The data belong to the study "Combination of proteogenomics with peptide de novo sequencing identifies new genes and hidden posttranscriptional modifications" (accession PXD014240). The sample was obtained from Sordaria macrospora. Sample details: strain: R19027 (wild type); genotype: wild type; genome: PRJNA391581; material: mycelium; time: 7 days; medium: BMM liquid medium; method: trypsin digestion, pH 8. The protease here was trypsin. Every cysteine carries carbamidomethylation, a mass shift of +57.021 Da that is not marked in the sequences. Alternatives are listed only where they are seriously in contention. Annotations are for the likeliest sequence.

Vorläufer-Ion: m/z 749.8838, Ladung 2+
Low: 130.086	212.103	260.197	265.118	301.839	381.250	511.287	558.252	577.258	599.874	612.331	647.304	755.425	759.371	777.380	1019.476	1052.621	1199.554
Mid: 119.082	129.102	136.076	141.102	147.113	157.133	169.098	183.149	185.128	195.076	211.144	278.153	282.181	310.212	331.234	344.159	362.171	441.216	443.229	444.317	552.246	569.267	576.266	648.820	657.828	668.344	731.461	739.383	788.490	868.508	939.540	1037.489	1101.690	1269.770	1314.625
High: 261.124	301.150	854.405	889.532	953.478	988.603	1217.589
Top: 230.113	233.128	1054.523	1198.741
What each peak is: 147.113 y1 +K | 278.153 y2 +M | 441.216 y3 +Y | 668.344 y5 +VQ | 739.383 y6 +A | 854.405 y7 +D | 953.478 y8 +V | 1054.523 y9 +T | 1217.589 y10 +Y | 1314.625 y11 +P | 657.828 y11²⁺ | 185.128 b2 +LA | 282.181 b3 +P | 129.102 y1-H2O | 130.086 y1-NH3 | 261.124 y2-NH3 | 552.246 y4-NH3 | 1037.489 y9-NH3 | 648.820 y11-H2O²⁺ | 157.133 a2 | 141.102 AP-CO internal | 169.098 AP internal | 265.118 YT internal | 344.159 PYT-H2O internal | 362.171 PYT internal | 576.266 PYTVD internal | 647.304 PYTVDA internal | 136.076 Y immonium
Hits:
* LAPYTVDAVQYMK (0.99)
Modifications: none | Precursor mass error: -0.5 ppm | Matched intensity: 46% | Backbone bonds with an ion: 10 of 12 | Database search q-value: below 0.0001 | Protein match: Adenylosuccinate synthetase (SMACR_09309, A0A8S8ZKW7) | Position in protein: 194-206 | Residues the ladder does not order: L1-A2, V9-Q10